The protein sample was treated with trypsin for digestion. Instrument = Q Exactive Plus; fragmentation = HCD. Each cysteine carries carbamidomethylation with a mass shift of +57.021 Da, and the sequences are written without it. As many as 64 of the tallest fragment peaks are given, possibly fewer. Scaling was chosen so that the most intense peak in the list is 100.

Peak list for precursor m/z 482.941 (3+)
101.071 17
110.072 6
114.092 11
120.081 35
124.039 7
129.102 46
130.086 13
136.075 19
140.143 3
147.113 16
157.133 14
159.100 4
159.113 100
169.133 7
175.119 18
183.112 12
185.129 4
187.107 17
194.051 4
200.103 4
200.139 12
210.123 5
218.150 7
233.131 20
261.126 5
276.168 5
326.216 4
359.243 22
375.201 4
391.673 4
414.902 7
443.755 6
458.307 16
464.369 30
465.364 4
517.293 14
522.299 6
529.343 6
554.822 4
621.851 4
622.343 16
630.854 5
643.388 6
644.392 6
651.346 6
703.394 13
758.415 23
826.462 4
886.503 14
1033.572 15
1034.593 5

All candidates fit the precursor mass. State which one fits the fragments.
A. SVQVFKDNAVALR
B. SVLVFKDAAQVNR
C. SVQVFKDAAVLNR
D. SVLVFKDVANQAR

Candidate A, SVQVFKDNAVALR. Matched b and y ion counts: 12 for A, 3 for B, 9 for C and 3 for D.

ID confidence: confident, 99%
Fragment assignments: 101.071 immonium Q, 120.081 immonium F, 157.133 internal AL-28, 159.113 a2, 175.119 y1, 185.129 internal AL, 187.107 b2, 276.168 internal FK, 359.243 y3, 375.201 internal QVF, 443.755 y8^2, 458.307 y4, 517.293 y9^2, 529.343 y5, 621.851 y11-18^2, 622.343 y11-17^2, 630.854 y11^2, 643.388 y6, 758.415 y7, 886.503 y8, 1033.572 y9